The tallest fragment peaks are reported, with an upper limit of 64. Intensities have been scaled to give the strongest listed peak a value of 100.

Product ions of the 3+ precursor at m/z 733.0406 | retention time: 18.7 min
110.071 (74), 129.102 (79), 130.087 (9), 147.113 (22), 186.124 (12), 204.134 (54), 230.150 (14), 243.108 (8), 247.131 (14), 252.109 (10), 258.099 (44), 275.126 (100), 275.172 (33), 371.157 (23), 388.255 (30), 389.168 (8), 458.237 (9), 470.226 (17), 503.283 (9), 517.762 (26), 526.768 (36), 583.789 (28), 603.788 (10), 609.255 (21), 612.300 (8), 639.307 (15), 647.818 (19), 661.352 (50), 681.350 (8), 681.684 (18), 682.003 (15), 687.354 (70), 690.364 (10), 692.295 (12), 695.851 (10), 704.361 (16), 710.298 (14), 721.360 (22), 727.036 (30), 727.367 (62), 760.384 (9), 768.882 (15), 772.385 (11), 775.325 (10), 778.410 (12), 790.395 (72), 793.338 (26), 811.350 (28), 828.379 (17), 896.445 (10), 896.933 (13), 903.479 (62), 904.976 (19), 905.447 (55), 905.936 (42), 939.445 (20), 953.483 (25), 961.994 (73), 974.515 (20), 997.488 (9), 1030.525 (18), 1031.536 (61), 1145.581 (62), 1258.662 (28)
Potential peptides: {"HHNGYTTKLNGAIEGTDLAGK": "99%"}
PTMs: none
Monoisotopic mass: 2196.0923 Da
Mass error: +3.5 ppm
Backbone bonds with an ion: 18 of 20
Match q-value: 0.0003
Taxon: Cellulophaga lytica
Measured neutral mass: 2196.100 Da
Order not shown by the fragments: G4-Y5, G15-T16
Fragment assignments:
y1	147.113
y2	204.134
y3	275.172
y4	388.255
y5	503.283
y7	661.352
y8	790.395
y9	903.479
y10	974.515
y11	1031.536
y12	1145.581
y13	1258.662
y18++	904.976
y19++	961.994
y20++	1030.525
y20+++	687.354
b2	275.126
b3	389.168
b5	609.255
b6	710.298
b7	811.350
b8	939.445
b8++	470.226
b9++	526.768
b10++	583.789
b11++	612.300
b12++	647.818
b13++	704.361
b14++	768.882
b19++	997.488
y1-H2O	129.102
y1-NH3	130.087
y2-H2O	186.124
y8-H2O	772.385
y19-NH3++	953.483
b3-H2O	371.157
b6-H2O	692.295
b7-H2O	793.338
b9-H2O++	517.762
b11-NH3++	603.788
b12-NH3++	639.307
b13-NH3++	695.851
a2	247.131
parent-H2O+++	727.036
parent-NH3+++	727.367
int TK	230.150
int NGA	243.108
int HN	252.109
immonium H	110.071

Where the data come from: Species listed for the study: Cellulophaga lytica and Pseudosulfitobacter pseudonitzschiae. Experimental condition: material: cells from agar colonies; medium: RMAR agar (1.2% agar). The peptides come from proteins digested with trypsin. Fragment spectra were generated by HCD and measured on Orbitrap Exploris 480.